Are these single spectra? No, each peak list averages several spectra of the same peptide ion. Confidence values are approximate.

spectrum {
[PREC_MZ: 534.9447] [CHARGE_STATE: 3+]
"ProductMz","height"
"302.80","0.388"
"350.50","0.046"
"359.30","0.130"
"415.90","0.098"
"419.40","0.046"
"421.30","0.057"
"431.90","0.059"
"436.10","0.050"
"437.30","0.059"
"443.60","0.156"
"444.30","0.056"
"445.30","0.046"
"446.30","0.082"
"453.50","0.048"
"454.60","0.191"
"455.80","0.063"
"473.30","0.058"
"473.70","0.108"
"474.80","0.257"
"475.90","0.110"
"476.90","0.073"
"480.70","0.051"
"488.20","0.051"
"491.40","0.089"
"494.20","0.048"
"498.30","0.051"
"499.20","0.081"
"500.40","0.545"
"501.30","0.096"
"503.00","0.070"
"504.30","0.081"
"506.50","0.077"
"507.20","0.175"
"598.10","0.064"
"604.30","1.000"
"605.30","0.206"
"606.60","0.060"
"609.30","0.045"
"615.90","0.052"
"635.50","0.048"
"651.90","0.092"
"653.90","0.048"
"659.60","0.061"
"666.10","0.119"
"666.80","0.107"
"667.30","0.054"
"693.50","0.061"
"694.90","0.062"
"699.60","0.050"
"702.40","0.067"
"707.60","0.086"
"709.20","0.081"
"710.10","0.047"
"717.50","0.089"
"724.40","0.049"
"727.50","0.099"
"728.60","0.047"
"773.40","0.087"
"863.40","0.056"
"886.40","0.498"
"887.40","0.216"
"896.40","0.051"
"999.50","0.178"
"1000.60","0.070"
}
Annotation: {"507.20": "y5", "604.30": "y6 +P", "302.80": "y6²⁺", "717.50": "y7 +L", "359.30": "y7²⁺", "415.90": "y8²⁺ +L", "651.90": "y12²⁺", "709.20": "y13²⁺ +N", "773.40": "b7", "886.40": "b8 +L", "443.60": "b8²⁺", "999.50": "b9 +L", "500.40": "b9²⁺", "491.40": "b9-H2O²⁺", "605.30": "y6 iso1", "887.40": "b8 iso1", "1000.60": "b9 iso1"}
Putative peptide: ADNPFDLLLPAAM(ox)AK
Conf.: 99%
Mods: oxidation on M13 | Chemical formula: C72H115N17O22S | Calculated monoisotopic mass: 1601.8123 Da | Species: Escherichia coli

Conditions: The specimen is from Escherichia coli. The fragmentation method was CID. Low-resolution MS/MS; allow 0.5 m/z on fragment masses.